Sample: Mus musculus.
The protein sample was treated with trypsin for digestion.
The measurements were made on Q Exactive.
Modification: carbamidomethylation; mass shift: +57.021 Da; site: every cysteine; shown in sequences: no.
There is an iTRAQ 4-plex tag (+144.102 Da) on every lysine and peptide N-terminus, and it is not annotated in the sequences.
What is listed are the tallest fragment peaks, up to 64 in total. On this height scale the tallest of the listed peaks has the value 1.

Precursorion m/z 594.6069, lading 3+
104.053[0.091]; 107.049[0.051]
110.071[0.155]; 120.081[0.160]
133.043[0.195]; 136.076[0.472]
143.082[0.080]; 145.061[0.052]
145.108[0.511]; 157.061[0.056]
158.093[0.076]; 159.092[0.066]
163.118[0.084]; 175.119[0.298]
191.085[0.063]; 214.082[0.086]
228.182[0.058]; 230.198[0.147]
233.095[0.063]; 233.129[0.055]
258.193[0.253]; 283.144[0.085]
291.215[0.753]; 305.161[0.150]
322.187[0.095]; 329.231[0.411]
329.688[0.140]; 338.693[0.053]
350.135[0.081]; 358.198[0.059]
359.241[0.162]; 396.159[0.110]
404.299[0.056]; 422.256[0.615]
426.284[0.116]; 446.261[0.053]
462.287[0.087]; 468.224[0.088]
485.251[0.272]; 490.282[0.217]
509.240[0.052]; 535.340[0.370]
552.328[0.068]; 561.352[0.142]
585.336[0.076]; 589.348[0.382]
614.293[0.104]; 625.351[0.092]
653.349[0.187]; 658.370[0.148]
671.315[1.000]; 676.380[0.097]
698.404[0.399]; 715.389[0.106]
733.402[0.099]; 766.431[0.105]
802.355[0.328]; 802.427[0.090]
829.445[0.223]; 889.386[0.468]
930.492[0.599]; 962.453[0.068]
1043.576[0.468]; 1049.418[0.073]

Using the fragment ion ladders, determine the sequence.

Precursor record: m/z 594.6069 | charge 3+ | neutral mass 1780.799 Da.

y ions read from the C-terminal end; the starting point is water plus a proton (19.018):
y1 175.119: +156.101 = R
y2 322.187: +147.068 = F
y3 485.251: +163.064 = Y
y4 614.293: +129.042 = E
y5 671.315: +57.022 = G
y6 802.355: +131.040 = M
y7 889.386: +87.031 = S
y8 1049.418: +160.032 = C(+57.02)
Last y -> MH+ (whole peptide): 732.39 = a stretch of undetermined residues

The b ladder begins at 1.007 (a proton) and is read from the N-terminus:
b1 258.193: +257.186 = L/I with the terminal +144.10
b2 329.231: +71.038 = A
b3 426.284: +97.053 = P
b4 589.348: +163.064 = Y
b5 676.380: +87.032 = S
b6 733.402: +57.022 = G

It matches LAPYSGCSMGEYFR, which is 1780.803 Da by calculation. These steps cannot tell L from I.

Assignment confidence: very strong
Annotation: 104.05 (immonium M), 120.08 (immonium F), 133.04 (immonium C(cam)), 136.08 (immonium Y), 145.06 (internal-SG), 145.11 (whole tag), 158.09 (y1-NH3), 175.12 (y1), 230.20 (a1), 258.19 (b1), 305.16 (y2-NH3), 322.19 (y2), 329.23 (b2), 350.14 (internal-GEY), 426.28 (b3), 468.22 (y3-NH3), 485.25 (y3), 561.35 (a4), 589.35 (b4), 614.29 (y4), 658.37 (b5-H2O), 671.32 (y5), 676.38 (b5), 715.39 (b6-H2O), 733.40 (b6), 802.36 (y6), 889.39 (y7), 962.45 (b8-H2O), 1049.42 (y8)